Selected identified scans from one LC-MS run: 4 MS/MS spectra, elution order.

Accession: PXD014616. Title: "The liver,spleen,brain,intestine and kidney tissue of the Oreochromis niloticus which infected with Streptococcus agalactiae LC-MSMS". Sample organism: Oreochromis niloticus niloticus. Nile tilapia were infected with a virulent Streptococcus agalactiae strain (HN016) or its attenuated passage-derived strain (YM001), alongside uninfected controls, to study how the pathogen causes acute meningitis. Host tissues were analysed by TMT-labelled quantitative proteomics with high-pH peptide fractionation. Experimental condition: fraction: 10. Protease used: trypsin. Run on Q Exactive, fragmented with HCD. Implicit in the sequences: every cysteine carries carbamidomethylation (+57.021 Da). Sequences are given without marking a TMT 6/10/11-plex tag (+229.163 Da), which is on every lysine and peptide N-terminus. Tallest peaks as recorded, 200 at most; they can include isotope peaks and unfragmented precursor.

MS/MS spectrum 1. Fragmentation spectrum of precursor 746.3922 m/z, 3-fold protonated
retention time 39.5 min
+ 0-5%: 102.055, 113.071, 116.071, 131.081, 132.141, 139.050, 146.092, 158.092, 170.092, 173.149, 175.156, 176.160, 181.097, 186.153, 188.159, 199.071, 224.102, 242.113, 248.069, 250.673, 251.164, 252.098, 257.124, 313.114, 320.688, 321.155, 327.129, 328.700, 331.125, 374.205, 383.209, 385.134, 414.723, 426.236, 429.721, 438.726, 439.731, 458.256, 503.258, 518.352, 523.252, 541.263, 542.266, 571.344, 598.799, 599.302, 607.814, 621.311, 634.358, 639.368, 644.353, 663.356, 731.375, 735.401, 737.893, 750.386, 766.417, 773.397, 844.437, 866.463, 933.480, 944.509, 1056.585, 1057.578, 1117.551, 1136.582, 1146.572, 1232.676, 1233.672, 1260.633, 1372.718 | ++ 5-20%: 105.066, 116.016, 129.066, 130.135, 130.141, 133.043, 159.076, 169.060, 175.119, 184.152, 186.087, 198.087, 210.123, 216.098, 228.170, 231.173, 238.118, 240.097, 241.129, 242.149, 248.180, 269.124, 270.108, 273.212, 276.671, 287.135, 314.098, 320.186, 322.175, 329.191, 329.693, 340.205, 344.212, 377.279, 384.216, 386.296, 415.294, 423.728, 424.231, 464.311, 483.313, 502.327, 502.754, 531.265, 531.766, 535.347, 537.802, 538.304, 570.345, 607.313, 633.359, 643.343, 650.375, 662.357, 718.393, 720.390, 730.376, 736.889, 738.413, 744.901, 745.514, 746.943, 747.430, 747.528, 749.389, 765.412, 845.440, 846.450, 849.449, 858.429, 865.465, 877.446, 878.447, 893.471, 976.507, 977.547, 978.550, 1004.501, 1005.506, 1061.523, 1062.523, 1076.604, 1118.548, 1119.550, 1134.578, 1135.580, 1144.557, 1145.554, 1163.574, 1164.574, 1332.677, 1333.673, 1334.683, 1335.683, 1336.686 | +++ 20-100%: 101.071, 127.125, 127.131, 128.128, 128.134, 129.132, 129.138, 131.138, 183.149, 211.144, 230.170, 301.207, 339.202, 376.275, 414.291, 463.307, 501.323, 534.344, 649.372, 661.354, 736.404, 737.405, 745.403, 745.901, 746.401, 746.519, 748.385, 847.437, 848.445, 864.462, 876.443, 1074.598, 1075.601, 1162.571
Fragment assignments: 376.28 = y1 +K, 463.31 = y2 +S, 534.34 = y3 +A, 649.37 = y4 +D, 736.40 = y5 +S, 864.46 = y6 +Q, 977.55 = y7 +I, 1074.60 = y8 +P, 537.80 = y8^2, 1232.68 = y10 +GT, 301.21 = b1 +A, 414.29 = b2 +I, 501.32 = b3 +S, 661.35 = b4 +C, 748.39 = b5 +S, 876.44 = b6 +Q, 1004.50 = b7 +Q, 1061.52 = b8 +G, 1162.57 = b9 +T, 1372.72 = b11 +PI, 718.39 = y5-H2O, 846.45 = y6-H2O, 847.44 = y6-NH3, 423.73 = y6-H2O^2, 1056.59 = y8-H2O, 1057.58 = y8-NH3, 483.31 = b3-H2O, 643.34 = b4-H2O, 730.38 = b5-H2O, 858.43 = b6-H2O, 1144.56 = b9-H2O, 273.21 = a1, 386.30 = a2, 633.36 = a4, 720.39 = a5, 848.45 = a6, 976.51 = a7, 1134.58 = a9, 131.08 = int(GT-CO), 158.09 = int(QG-CO), 159.08 = int(GT), 183.15 = int(PI-CO), 186.09 = int(QG), 198.09 = int(SQ-H2O), 211.14 = int(PI), 216.10 = int(SQ), 242.15 = int(IQ), 248.07 = int(SC), 257.12 = int(QQ), 269.12 = int(QGT-H2O), 287.14 = int(QGT), 313.11 = int(QSD-H2O), 331.13 = int(QSD), 339.20 = int(PIQ), 426.24 = int(PIQS), 541.26 = int(PIQSD), 101.07 = imm Q, 133.04 = imm C(cam), 230.17 = intact tag, 127.13 = tag reporter, 127.13 = tag reporter, 128.13 = tag reporter, 128.13 = tag reporter, 129.13 = tag reporter, 129.14 = tag reporter, 130.14 = tag reporter, 130.14 = tag reporter, 131.14 = tag reporter, 132.14 = tag reporter 13C, 184.15 = int(PI-CO) 13C, 231.17 = intact tag 13C, 340.21 = int(PIQ) 13C, 377.28 = y1 13C, 415.29 = b2 13C, 424.23 = y6-H2O^2 13C, 464.31 = y2 13C, 502.33 = b3 13C, 535.35 = y3 13C, 538.30 = y8^2 13C, 542.27 = int(PIQSD) 13C, 634.36 = a4 13C, 644.35 = b4-H2O 13C, 650.38 = y4 13C, 662.36 = b4 13C, 663.36 = b4 13C2, 731.38 = b5-H2O 13C, 737.41 = y5 13C, 738.41 = y5 13C2, 749.39 = b5 13C, 849.45 = a6 13C, 865.47 = y6 13C, 866.46 = y6 13C2, 877.45 = b6 13C, 878.45 = b6 13C2, 978.55 = y7 13C, 1005.51 = b7 13C, 1062.52 = b8 13C, 1075.60 = y8 13C, 1076.60 = y8 13C2, 1135.58 = a9 13C, 1136.58 = a9 13C2, 1145.55 = b9-H2O 13C, 1163.57 = b9 13C, 1164.57 = b9 13C2, 1233.67 = y10 13C
Best match: AISCSQQGTPIQSDASK via the M+1 peak, probability 99%
PTMs: only the fixed ones
Molecular formula: C87[13C]8H160N24[15N]2O33S
Backbone bonds with an ion: 16 of 16
Protein match: Filamin A (flna, I3KN85)

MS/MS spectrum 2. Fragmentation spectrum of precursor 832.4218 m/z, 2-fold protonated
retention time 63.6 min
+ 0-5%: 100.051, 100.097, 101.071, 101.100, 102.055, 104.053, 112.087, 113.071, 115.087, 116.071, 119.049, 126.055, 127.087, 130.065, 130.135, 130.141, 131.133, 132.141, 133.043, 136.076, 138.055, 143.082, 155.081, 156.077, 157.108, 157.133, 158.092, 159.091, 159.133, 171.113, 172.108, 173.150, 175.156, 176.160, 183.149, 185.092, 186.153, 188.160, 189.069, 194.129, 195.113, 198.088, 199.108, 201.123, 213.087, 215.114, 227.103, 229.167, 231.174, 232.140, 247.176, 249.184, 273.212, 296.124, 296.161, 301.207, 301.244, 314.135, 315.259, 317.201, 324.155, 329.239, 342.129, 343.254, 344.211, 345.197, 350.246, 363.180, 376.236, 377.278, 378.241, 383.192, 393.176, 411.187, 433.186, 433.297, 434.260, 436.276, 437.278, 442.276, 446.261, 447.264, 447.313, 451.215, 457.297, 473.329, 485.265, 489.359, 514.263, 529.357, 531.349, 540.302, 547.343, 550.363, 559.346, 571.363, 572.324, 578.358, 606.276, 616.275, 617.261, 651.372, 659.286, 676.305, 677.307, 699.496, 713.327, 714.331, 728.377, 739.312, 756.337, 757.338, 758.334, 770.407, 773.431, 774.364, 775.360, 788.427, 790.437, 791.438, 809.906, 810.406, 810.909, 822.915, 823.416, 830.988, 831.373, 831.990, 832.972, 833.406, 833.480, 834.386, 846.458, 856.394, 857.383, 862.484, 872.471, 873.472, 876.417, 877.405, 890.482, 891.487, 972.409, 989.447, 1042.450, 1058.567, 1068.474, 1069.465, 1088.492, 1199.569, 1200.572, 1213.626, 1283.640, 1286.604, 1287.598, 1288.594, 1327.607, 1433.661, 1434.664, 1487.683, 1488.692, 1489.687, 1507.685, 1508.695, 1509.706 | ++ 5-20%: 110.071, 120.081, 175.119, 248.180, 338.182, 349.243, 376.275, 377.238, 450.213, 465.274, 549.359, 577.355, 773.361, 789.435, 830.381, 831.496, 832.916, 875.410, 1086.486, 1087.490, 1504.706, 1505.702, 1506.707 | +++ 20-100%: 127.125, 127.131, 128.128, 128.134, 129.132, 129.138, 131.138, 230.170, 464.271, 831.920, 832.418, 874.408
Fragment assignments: 175.12 = y1 +R, 232.14 = y2 +G, 363.18 = y3 +M, 450.21 = y4 +S, 676.31 = y6 +PE, 773.36 = y7 +P, 874.41 = y8 +T, 1086.49 = y10 +PD, 1199.57 = y11 +L, 1286.60 = y12 +S, 377.24 = b1 +F, 464.27 = b2 +S, 577.36 = b3 +L, 789.44 = b5 +PD, 890.48 = b6 +T, 1213.63 = b9 +PPE, 157.11 = y1-H2O, 158.09 = y1-NH3, 215.11 = y2-NH3, 433.19 = y4-NH3, 659.29 = y6-NH3, 756.34 = y7-NH3, 856.39 = y8-H2O, 857.38 = y8-NH3, 972.41 = y9-NH3, 1068.47 = y10-H2O, 1069.47 = y10-NH3, 446.26 = b2-H2O, 559.35 = b3-H2O, 872.47 = b6-H2O, 349.24 = a1, 436.28 = a2, 549.36 = a3, 862.48 = a6, 822.92 = prec-H2O^2, 831.92 = prec^2, 171.11 = int(TP-CO), 185.09 = int(PD-CO), 189.07 = int(MG), 195.11 = int(PP), 199.11 = int(TP), 201.12 = int(SL), 213.09 = int(PD), 227.10 = int(PE), 296.12 = int(PDT-H2O), 296.16 = int(TPP), 314.14 = int(PDT), 324.16 = int(PPE), 411.19 = int(PDTP), 102.06 = imm E, 104.05 = imm M, 112.09 = imm R-NH3, 120.08 = imm F, 230.17 = intact tag, 127.13 = tag reporter, 127.13 = tag reporter, 128.13 = tag reporter, 128.13 = tag reporter, 129.13 = tag reporter, 129.14 = tag reporter, 130.14 = tag reporter, 130.14 = tag reporter, 131.13 = tag reporter, 131.14 = tag reporter, 132.14 = tag reporter 13C, 231.17 = intact tag 13C, 350.25 = a1 13C, 378.24 = b1 13C, 437.28 = a2 13C, 447.26 = b2-H2O 13C, 451.22 = y4 13C, 465.27 = b2 13C, 550.36 = a3 13C, 578.36 = b3 13C, 677.31 = y6 13C, 757.34 = y7-NH3 13C, 774.36 = y7 13C, 775.36 = y7 13C2, 790.44 = b5 13C, 791.44 = b5 13C2, 823.42 = prec-H2O^2 13C, 832.42 = prec^2 13C, 832.92 = prec^2 13C2, 873.47 = b6-H2O 13C, 875.41 = y8 13C, 876.42 = y8 13C2, 891.49 = b6 13C, 1087.49 = y10 13C, 1088.49 = y10 13C2, 1200.57 = y11 13C, 1287.60 = y12 13C, 1288.59 = y12 13C2
Best match: FSLPDTPPESMGR via the M+1 peak, probability 99%
PTMs: only the fixed ones
Molecular formula: C70[13C]4H116N17[15N]O23S
Backbone bonds with an ion: 10 of 12
Protein match: Rab GDP dissociation inhibitor (GDI1, A0A669CHI7)

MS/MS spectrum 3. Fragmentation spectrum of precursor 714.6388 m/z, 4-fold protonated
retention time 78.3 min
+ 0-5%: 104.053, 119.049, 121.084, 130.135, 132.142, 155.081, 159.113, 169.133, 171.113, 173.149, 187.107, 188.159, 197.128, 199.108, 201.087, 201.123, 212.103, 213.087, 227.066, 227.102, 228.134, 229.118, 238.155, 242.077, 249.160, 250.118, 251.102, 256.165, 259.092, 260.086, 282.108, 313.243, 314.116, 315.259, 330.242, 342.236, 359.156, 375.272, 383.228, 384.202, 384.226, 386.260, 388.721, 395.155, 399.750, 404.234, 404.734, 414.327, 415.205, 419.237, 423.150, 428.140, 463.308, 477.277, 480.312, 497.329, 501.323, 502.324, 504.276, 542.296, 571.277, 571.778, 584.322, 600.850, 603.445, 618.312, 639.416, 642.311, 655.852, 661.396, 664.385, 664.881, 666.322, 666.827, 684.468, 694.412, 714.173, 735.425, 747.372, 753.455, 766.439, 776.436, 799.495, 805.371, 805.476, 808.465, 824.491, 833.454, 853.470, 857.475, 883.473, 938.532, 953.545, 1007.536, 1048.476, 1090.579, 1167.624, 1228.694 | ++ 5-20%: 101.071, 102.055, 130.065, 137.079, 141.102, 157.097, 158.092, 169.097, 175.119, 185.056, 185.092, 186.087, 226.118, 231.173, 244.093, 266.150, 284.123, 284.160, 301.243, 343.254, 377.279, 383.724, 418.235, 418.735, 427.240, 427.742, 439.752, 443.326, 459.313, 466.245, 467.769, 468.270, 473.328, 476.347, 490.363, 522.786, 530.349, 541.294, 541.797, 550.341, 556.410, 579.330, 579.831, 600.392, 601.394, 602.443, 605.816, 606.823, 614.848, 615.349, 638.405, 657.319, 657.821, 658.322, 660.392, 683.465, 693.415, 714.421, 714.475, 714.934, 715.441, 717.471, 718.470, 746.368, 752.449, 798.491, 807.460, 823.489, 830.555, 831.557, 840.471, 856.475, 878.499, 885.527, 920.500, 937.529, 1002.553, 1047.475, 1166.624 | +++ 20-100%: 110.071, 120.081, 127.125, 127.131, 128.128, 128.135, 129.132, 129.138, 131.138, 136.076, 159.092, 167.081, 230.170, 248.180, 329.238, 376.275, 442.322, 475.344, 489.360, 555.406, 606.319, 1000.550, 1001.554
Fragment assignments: 376.28 = y1 +K, 475.34 = y2 +V, 638.41 = y3 +Y, 752.45 = y4 +N, 823.49 = y5 +A, 937.53 = y6 +N, 329.24 = b1 +V, 442.32 = b2 +I, 555.41 = b3 +L, 683.47 = b4 +Q, 798.49 = b5 +D, 885.53 = b6 +S, 1000.55 = b7 +D, 735.43 = y4-NH3, 920.50 = y6-NH3, 655.85 = y9-H2O^2, 1166.62 = b9-H2O, 301.24 = a1, 414.33 = a2, 242.08 = int(GSD-H2O), 256.17 = int(VVG), 260.09 = int(GSD), 266.15 = int(PSV-H2O), 284.16 = int(PSV), 359.16 = int(VGSD), 383.23 = int(PSVV), 423.15 = int(GSDY), 101.07 = imm Q, 136.08 = imm Y, 230.17 = intact tag, 127.13 = tag reporter, 127.13 = tag reporter, 128.13 = tag reporter, 128.14 = tag reporter, 129.13 = tag reporter, 129.14 = tag reporter, 130.14 = tag reporter, 131.14 = tag reporter, 132.14 = tag reporter 13C, 137.08 = imm Y 13C, 231.17 = intact tag 13C, 330.24 = b1 13C, 377.28 = y1 13C, 443.33 = b2 13C, 476.35 = y2 13C, 556.41 = b3 13C, 684.47 = b4 13C, 753.46 = y4 13C, 799.50 = b5 13C, 824.49 = y5 13C, 938.53 = y6 13C, 1001.55 = b7 13C, 1002.55 = b7 13C2, 1167.62 = b9-H2O 13C
Best match: VILQDSDPSVVGSDYINANYVK via the M+1 peak, probability 99%
PTMs: only the fixed ones
Molecular formula: C122[13C]8H206N28[15N]2O41
Backbone bonds with an ion: 13 of 21
Protein match: Tyrosine-protein phosphatase non-receptor type (PTPN6, A0A669EKV6)

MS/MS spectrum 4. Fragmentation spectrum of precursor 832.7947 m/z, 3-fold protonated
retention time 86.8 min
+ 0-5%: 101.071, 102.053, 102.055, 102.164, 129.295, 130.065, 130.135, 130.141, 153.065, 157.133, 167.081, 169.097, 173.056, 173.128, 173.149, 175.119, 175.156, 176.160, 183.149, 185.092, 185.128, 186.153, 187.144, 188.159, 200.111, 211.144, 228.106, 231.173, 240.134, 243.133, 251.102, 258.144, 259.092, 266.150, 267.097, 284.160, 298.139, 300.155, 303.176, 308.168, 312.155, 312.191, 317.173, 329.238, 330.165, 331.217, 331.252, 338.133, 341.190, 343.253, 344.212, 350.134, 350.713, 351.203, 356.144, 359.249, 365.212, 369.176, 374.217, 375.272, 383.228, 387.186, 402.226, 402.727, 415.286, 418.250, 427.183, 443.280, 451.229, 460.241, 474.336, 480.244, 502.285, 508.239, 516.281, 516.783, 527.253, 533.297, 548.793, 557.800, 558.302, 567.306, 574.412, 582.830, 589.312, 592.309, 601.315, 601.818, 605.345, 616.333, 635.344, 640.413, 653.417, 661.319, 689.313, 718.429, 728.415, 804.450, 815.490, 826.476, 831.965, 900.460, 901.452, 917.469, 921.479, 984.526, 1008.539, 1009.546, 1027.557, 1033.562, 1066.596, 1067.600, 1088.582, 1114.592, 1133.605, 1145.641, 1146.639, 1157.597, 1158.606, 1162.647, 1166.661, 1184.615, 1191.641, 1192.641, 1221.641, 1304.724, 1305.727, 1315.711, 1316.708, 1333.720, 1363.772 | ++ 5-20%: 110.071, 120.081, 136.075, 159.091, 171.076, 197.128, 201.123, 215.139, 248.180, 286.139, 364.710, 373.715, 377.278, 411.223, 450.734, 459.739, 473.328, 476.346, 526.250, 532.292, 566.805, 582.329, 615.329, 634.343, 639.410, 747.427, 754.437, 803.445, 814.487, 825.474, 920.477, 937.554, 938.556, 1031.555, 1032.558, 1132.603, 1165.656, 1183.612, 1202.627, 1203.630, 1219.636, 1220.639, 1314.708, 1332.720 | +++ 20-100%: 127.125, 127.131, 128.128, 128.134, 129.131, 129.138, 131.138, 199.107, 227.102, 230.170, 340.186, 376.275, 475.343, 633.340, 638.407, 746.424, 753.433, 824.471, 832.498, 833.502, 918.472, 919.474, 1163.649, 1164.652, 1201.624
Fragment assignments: 376.28 = y1 +K, 475.34 = y2 +V, 638.41 = y3 +Y, 753.43 = y4 +D, 824.47 = y5 +A, 937.55 = y6 +L, 1066.60 = y7 +E, 1163.65 = y8 +P, 582.33 = y8^2, 1363.77 = y10 +SI, 331.22 = b1 +T, 418.25 = b2 +S, 532.29 = b3 +N, 633.34 = b4 +T, 746.42 = b5 +L, 803.45 = b6 +G, 918.47 = b7 +D, 1031.56 = b8 +I, 1132.60 = b9 +T, 1219.64 = b10 +S, 1332.72 = b11 +I, 359.25 = y1-NH3, 1145.64 = y8-H2O, 615.33 = b4-H2O, 728.42 = b5-H2O, 900.46 = b7-H2O, 901.45 = b7-NH3, 1114.59 = b9-H2O, 1201.62 = b10-H2O, 1314.71 = b11-H2O, 605.35 = a4, 718.43 = a5, 1191.64 = a10, 1304.72 = a11, 157.13 = int(LA-CO), 173.06 = int(GD), 173.13 = int(SI-CO), 183.15 = int(IP-CO), 185.13 = int(LA), 187.14 = int(TL-CO), 197.13 = int(TL-H2O), 199.11 = int(PE-CO), 201.12 = int(SI), 211.14 = int(IP), 215.14 = int(TL), 227.10 = int(PE), 243.13 = int(EL), 286.14 = int(LGD), 300.16 = int(LAD), 312.16 = int(DIT-H2O), 330.17 = int(DIT), 340.19 = int(IPE), 350.13 = int(ADY), 387.19 = int(TLGD), 411.22 = int(PELA), 526.25 = int(PELAD), 689.31 = int(PELADY), 102.06 = imm E, 136.08 = imm Y, 230.17 = intact tag, 127.13 = tag reporter, 127.13 = tag reporter, 128.13 = tag reporter, 128.13 = tag reporter, 129.13 = tag reporter, 129.14 = tag reporter, 130.14 = tag reporter, 130.14 = tag reporter, 131.14 = tag reporter, 200.11 = int(PE-CO) 13C, 228.11 = int(PE) 13C, 231.17 = intact tag 13C, 341.19 = int(IPE) 13C, 377.28 = y1 13C, 476.35 = y2 13C, 527.25 = int(PELAD) 13C, 533.30 = b3 13C, 582.83 = y8^2 13C, 616.33 = b4-H2O 13C, 634.34 = b4 13C, 635.34 = b4 13C2, 639.41 = y3 13C, 640.41 = y3 13C2, 747.43 = b5 13C, 754.44 = y4 13C, 804.45 = b6 13C, 825.47 = y5 13C, 826.48 = y5 13C2, 919.47 = b7 13C, 920.48 = b7 13C2, 921.48 = b7 13C3, 938.56 = y6 13C, 1032.56 = b8 13C, 1033.56 = b8 13C2, 1067.60 = y7 13C, 1133.61 = b9 13C, 1146.64 = y8-H2O 13C, 1164.65 = y8 13C, 1165.66 = y8 13C2, 1166.66 = y8 13C3, 1192.64 = a10 13C, 1202.63 = b10-H2O 13C, 1203.63 = b10-H2O 13C2, 1220.64 = b10 13C, 1221.64 = b10 13C2, 1305.73 = a11 13C, 1315.71 = b11-H2O 13C, 1316.71 = b11-H2O 13C2, 1333.72 = b11 13C
Best match: TSNTLGDITSIPELADYVK via the M+1 peak, probability 99%
PTMs: only the fixed ones
Molecular formula: C105[13C]8H185N23[15N]2O37
Backbone bonds with an ion: 18 of 18
Protein match: FERM domain containing kindlin 2 (FERMT2, A0A669E9J3)